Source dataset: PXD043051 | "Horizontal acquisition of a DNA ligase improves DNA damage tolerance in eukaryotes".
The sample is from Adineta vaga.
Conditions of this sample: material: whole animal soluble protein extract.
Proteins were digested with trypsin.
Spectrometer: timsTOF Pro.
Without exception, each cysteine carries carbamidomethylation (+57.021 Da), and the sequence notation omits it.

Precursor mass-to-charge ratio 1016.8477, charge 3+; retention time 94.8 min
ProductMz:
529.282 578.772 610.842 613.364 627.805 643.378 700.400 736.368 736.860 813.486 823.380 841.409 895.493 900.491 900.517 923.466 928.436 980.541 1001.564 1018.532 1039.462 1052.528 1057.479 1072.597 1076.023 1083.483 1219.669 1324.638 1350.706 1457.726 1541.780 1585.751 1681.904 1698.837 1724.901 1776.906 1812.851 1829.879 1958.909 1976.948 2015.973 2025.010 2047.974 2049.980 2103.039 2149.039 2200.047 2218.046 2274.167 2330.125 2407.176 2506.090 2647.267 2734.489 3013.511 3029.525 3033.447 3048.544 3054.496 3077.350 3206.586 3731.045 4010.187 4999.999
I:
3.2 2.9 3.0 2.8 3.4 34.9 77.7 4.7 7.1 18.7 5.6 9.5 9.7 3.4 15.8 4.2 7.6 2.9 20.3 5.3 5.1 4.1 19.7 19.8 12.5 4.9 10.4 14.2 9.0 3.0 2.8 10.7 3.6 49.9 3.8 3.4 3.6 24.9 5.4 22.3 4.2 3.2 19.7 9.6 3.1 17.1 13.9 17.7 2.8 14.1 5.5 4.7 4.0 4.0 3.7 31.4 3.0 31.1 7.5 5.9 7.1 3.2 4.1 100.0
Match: SPVTNNDLSEPVAFNLMFATSIGPTGQLK
Reliability: 90%
Modifications: none
Formula: C135H214N34O44S
Theoretical neutral mass: 3047.5274 Da
Error: -2.0 ppm
Share of listed intensity explained: 58%
Protein match: glycine--tRNA ligase (XAT740_LOCUS55675, A0A816F4P6)
Neutral mass: 3047.521 Da
Assigned peaks: y6 643.378, y7 700.400, y8 813.486, y9 900.517, y10 1001.564, y11 1072.597, y12 1219.669, y13 1350.706, y16 1724.901, b8 841.409, b9 928.436, b10 1057.479, b13 1324.638, b15 1585.751, b16 1698.837, b17 1829.879, b18 1976.948, b19 2047.974, b20 2149.039, b10-H2O 1039.462, b17-NH3 1812.851, b21-H2O 2218.046, p 3048.544